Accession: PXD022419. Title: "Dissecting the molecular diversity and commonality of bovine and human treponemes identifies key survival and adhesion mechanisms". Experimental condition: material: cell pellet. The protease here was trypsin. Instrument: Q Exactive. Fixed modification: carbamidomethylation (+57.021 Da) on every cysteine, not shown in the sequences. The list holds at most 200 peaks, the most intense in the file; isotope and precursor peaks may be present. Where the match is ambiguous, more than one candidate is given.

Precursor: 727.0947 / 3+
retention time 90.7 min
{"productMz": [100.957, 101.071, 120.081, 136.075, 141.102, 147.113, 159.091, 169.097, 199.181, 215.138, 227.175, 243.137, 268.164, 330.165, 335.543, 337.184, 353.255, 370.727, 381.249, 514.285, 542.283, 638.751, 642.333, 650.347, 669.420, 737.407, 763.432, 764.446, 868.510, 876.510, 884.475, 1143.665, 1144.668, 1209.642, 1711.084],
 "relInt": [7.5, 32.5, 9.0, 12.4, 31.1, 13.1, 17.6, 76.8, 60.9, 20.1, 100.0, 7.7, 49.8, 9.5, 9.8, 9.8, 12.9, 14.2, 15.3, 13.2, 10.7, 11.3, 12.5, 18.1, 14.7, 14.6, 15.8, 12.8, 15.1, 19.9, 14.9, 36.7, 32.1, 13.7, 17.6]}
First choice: LLITLDAQPAPAVILENFIK [90%]
Mods: none | Bond coverage: 8 of 19 | From protein: Adenylate kinase (adk, A0AA87NPV4)
Ions assigned: 101.071 [imm Q], 120.081 [imm F], 141.102 [internal-PA-CO], 147.113 [y1], 169.097 [internal-PA], 199.181 [a2], 215.138 [internal-IT], 227.175 [b2], 268.164 [internal-PAV], 330.165 [internal-TLD], 337.184 [internal-PAPA], 381.249 [internal-PAVI], 650.347 [y5], 669.420 [b6], 763.432 [y6], 868.510 [b8], 876.510 [y7], 1143.665 [y10], 1144.668 [y10 iso1]